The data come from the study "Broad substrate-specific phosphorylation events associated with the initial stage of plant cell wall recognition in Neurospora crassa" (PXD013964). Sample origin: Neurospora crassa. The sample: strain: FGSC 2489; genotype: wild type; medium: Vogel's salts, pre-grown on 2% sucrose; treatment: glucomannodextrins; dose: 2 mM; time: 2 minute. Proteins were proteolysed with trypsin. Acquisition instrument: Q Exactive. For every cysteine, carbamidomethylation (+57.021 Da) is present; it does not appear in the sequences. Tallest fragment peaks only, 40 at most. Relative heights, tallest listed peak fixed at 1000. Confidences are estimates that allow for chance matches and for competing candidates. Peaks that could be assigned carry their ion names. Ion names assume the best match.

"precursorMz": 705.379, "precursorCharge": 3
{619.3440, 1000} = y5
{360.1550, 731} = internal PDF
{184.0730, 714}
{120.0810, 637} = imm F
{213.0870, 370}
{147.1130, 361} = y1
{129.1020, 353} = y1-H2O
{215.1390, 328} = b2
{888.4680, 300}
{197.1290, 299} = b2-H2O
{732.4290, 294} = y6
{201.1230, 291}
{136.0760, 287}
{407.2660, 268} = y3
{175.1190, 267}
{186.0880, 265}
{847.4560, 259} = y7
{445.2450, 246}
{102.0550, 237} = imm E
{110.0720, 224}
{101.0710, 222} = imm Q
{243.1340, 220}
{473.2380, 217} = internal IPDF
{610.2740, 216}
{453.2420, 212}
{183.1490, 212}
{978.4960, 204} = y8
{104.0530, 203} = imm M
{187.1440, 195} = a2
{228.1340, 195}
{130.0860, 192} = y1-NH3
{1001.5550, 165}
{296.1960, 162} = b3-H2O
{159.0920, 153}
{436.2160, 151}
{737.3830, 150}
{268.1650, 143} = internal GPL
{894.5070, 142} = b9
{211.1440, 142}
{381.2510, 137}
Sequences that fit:
1. ITVQGPLGQLEMDIPDFIK, probability 90%
Theoretical neutral mass: 2113.1129 Da | Taxon: Neurospora crassa | Observed mass: 2113.115 Da | Residues whose order the peaks leave open: I1-T2, V3-Q9, L10-E11, P15-D16, F17-I18